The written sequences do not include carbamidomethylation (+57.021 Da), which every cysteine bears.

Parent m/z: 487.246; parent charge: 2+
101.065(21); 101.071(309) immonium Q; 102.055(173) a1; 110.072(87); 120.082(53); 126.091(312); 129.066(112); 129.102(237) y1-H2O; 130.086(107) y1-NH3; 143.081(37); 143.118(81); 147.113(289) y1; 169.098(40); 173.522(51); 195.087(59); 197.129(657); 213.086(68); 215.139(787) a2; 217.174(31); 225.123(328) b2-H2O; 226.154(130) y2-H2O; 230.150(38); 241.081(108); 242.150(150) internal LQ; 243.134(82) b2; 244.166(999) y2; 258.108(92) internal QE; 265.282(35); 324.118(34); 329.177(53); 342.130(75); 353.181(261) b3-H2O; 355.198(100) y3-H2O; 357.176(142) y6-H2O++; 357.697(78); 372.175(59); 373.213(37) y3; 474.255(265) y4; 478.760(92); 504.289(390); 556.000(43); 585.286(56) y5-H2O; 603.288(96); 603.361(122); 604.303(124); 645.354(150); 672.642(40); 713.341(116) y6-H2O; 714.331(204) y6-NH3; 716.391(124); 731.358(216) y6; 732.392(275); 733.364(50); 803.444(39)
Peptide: ELQETEPK, probability 99%
Elemental formula: C41H68N10O17; Calculated monoisotopic mass: 972.4764 Da; Explained intensity: 58%; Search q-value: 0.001; From protein: Structural maintenance of chromosomes protein (smc3, Q803N2); Protein positions: 343-350; Precursor neutral mass: 972.477 Da

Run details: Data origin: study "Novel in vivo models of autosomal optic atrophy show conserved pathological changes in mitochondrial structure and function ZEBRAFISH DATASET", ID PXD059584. Sample organism: Danio rerio. Conditions of this sample: material: larval heads. The digest was prepared with trypsin. Instrument used: Q Exactive. Fragment peaks have been charge-reduced to 1+ wherever their charge could be determined.